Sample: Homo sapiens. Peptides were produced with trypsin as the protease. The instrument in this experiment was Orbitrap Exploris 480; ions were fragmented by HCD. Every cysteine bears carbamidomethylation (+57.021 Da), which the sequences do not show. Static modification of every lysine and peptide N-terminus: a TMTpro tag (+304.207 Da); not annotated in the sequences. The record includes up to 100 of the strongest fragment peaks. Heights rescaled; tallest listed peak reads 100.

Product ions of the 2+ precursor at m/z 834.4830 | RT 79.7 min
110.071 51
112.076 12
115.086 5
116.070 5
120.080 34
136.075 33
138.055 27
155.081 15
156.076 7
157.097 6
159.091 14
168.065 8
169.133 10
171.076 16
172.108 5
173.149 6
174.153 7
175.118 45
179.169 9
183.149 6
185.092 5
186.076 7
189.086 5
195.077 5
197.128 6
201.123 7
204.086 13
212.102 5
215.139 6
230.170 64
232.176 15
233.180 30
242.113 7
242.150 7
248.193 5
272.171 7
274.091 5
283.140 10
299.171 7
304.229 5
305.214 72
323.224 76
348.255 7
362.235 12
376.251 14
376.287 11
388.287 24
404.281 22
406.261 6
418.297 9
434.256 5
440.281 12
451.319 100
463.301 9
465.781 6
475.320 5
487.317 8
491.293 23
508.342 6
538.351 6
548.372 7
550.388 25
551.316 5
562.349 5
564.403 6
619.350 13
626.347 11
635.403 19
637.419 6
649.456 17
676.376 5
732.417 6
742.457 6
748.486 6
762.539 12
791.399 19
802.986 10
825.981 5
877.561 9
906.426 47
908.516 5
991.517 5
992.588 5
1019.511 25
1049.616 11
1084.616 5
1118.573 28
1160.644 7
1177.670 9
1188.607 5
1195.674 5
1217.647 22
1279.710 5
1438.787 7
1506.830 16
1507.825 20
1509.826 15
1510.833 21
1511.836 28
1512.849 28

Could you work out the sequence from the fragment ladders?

The precursor at m/z 834.4830, charge 2+, has a neutral mass of 1666.951 Da.

y series read C-terminus first; origin at water plus a proton (19.018):
y1 451.319: +432.301 = K(+304.21)
y2 550.388: +99.069 = V
y3 649.456: +99.068 = V
y4 762.539: +113.083 = L/I
y5 877.561: +115.022 = D
y6 992.588: +115.027 = perhaps D
y7 1049.616: +57.028 = G
y8 1177.670: +128.054 = Q
Step from the final y ion to the whole peptide (MH+): 490.29 = W with the terminal +304.21

b-ion series, N-terminus onward, starting at 1.007 (a proton):
b1 491.293: +490.286 = W with the terminal +304.21
b2 619.350: +128.057 = Q
b3 676.376: +57.026 = G
b4 791.399: +115.023 = perhaps D
b5 906.426: +115.027 = D
b6 1019.511: +113.085 = L/I
b7 1118.573: +99.062 = V
b8 1217.647: +99.074 = V
From the last b ion to the whole peptide (MH+ - H2O): 432.30 = K(+304.21)

Partial sequence: WQG<gap 115.023>DLVVK. Mass does not tell L from I, so L stands for either.

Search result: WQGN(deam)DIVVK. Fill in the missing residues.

N(deam) weighs 115.027, for the gap of 115.023.
The whole peptide comes to 1666.954 Da, against 1666.951 measured.

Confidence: 99%
Ions assigned: 451.32 -> y1, 550.39 -> y2, 649.46 -> y3, 762.54 -> y4, 877.56 -> y5, 992.59 -> y6, 1049.62 -> y7, 1177.67 -> y8, 491.29 -> b1, 619.35 -> b2, 676.38 -> b3, 791.40 -> b4, 906.43 -> b5, 1019.51 -> b6, 1118.57 -> b7, 1217.65 -> b8, 1160.64 -> y8-NH3, 463.30 -> a1, 991.52 -> a6, 159.09 -> imm(W), 305.21 -> cleaved tag